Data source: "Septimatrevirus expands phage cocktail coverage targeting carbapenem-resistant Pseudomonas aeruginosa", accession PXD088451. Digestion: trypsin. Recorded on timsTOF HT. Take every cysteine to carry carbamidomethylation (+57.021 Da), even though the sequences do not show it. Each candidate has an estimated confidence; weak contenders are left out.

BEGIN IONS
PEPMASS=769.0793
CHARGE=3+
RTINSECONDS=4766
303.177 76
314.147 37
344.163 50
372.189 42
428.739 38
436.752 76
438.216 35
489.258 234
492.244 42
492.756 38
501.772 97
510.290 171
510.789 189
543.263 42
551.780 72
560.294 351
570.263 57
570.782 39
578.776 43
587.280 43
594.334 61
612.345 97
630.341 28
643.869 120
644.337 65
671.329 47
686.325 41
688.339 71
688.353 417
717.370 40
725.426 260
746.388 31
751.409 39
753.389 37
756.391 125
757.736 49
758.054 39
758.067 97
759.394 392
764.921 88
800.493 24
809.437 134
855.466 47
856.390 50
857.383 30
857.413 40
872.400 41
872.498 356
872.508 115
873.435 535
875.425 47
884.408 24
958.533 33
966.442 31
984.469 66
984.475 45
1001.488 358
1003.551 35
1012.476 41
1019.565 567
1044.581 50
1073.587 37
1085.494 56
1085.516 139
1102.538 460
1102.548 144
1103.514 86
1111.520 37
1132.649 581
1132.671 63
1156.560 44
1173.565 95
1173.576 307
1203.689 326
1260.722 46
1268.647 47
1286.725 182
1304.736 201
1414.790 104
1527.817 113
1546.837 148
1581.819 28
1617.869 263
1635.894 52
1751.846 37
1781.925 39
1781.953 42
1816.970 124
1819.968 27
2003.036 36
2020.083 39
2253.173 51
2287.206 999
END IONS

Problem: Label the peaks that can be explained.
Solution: 303.177 y(2) | 314.147 internal QNA | 436.752 b(7)++ | 489.258 y(3) | 501.772 b(8)-NH3++ | 510.290 b(8)++ | 510.789 b(8)++ isotope | 543.263 y(4)-NH3 | 551.780 y(9)++ | 560.294 y(4) | 578.776 y(10)-NH3++ | 594.334 b(5)-H2O | 612.345 b(5) | 643.869 b(11)-H2O++ | 671.329 y(5)-NH3 | 688.353 y(5) | 717.370 y(12)++ | 725.426 b(6) | 759.394 y(6) | 764.921 b(13)-H2O++ | 809.437 b(14)++ | 855.466 b(7)-NH3 | 872.498 b(7) | 873.435 y(7) | 984.469 y(8)-NH3 | 1001.488 y(8) | 1019.565 b(8) | 1085.516 y(9)-NH3 | 1102.538 y(9) | 1132.649 b(9) | 1156.560 y(10)-NH3 | 1173.576 y(10) | 1203.689 b(10) | 1268.647 y(11)-H2O | 1286.725 b(11)-H2O | 1304.736 b(11) | 1414.790 b(12)-H2O | 1546.837 b(13) | 1617.869 b(14) | 1816.970 b(16) | 2003.036 b(17)

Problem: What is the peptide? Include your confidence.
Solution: KIQNQLFFIATQNAQAWQR
Estimated confidence: almost certain

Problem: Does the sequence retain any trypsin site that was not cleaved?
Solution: After K1; 1 in total.